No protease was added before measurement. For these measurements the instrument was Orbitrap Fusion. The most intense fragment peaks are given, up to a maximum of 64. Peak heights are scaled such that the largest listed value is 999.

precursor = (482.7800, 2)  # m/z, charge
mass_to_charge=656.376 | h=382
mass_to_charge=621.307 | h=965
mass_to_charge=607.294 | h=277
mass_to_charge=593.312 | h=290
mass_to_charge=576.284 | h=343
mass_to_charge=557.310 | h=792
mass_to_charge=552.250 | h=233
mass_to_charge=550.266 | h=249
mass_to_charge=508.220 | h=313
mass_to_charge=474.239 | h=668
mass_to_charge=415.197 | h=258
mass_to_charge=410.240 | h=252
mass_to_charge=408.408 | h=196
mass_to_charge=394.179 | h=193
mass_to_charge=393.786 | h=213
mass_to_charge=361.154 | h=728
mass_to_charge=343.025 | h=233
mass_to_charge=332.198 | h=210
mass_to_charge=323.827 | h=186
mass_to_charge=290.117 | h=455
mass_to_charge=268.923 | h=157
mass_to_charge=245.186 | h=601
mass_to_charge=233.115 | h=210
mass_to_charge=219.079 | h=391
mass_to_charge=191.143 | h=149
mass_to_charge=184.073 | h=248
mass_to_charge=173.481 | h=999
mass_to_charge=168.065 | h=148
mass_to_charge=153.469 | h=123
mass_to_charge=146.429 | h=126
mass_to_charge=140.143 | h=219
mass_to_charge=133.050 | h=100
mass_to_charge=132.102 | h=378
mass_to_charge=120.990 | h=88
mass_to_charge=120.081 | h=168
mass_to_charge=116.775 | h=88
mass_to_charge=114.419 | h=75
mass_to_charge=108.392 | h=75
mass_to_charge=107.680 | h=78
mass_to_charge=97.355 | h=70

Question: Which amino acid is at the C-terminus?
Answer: Leucine or isoleucine, i.e. L/I.

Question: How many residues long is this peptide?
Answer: It contains 9 residues.

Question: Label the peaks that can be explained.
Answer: 132.10 (y1+ +L); 245.19 (y2+ +L); 219.08 (b2+ +M(+15.99)A); 290.12 (b3+ +A); 361.15 (b4+ +A); 474.24 (b5+ +L); 621.31 (b6+ +F); 410.24 (b5-CH4SO+); 557.31 (b6-CH4SO+); 656.38 (b7-CH4SO+); 593.31 (a6+); 332.20 (int(ALF)); 120.08 (F immonium)

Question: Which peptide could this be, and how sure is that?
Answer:
1. M(+15.99)AAALFVLL [very strong, 99%]

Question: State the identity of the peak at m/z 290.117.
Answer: The peak at m/z 290.117 belongs to b3+, i.e. the first 3 residues (MAA), charge 1+.